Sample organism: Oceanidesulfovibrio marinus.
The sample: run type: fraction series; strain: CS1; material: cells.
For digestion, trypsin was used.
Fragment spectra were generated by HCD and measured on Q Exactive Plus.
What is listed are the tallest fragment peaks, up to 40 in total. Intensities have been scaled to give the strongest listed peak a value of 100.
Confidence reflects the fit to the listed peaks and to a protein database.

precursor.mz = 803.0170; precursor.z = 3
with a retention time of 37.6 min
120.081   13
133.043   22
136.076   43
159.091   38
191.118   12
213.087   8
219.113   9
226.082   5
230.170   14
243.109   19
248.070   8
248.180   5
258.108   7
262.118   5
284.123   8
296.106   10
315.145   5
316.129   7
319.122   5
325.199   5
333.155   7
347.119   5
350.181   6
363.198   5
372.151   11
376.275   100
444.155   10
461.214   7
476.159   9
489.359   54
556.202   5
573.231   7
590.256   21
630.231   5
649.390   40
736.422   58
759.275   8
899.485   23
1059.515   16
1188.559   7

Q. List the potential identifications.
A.
- AFNQEPDAC[Carbamidomethyl]WEC[Carbamidomethyl]YSC[Carbamidomethyl]IK[TMT6plex] (prob. 99%)

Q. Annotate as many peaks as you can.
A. {"imm. F": 120.081, "imm. C(cam)": 133.043, "imm. Y": 136.076, "imm. W": 159.091, "a2": 191.118, "internal PD": 213.087, "b2": 219.113, "intact tag": 230.170, "internal NQ": 243.109, "internal SC[Carbamidomethyl]": 248.070, "internal QE": 258.108, "internal FN": 262.118, "internal PDA": 284.123, "b3-H2O": 315.145, "b3-NH3": 316.129, "internal C[Carbamidomethyl]W-CO": 319.122, "y3++": 325.199, "b3": 333.155, "internal C[Carbamidomethyl]W": 347.119, "internal NQE": 372.151, "y1": 376.275, "internal PDAC[Carbamidomethyl]": 444.155, "b4": 461.214, "internal C[Carbamidomethyl]WE": 476.159, "y2": 489.359, "b5-NH3": 573.231, "b5": 590.256, "internal PDAC[Carbamidomethyl]W": 630.231, "y3": 649.390, "y4": 736.422, "internal PDAC[Carbamidomethyl]WE": 759.275, "y5": 899.485, "y6": 1059.515, "y7": 1188.559}